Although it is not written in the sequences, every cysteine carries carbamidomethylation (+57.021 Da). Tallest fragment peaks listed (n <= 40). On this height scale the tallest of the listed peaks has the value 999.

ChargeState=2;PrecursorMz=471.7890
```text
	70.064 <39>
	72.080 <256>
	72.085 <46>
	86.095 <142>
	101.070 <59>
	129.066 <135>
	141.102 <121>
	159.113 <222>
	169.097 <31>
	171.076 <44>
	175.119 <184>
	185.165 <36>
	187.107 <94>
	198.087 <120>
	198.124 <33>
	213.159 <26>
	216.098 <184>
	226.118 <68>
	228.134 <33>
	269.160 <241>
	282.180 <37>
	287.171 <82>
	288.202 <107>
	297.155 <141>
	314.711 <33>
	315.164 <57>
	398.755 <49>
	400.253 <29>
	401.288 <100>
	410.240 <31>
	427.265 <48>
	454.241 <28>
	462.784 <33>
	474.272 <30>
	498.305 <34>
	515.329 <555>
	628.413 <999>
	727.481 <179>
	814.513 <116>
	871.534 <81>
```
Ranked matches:
- NISLNLIR | 0.75
Neutral mass: 941.563 Da
Assignments:
175.119,y1
288.202,y2
401.288,y3
515.329,y4
628.413,y5
314.711,y5 2+
228.134,b2
315.164,b3
498.305,y4-NH3
297.155,b3-H2O
410.240,b4-H2O
287.171,a3
462.784,prec-H2O 2+
86.095,Imm-L/I

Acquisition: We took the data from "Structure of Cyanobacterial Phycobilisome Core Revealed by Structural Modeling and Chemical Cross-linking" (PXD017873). Organism(s): Synechocystis sp. PCC 6803 substr. GT-S. Sample conditions: treatment: BS3 chemical cross-linking. Enzyme: trypsin. The data come from Q Exactive HF.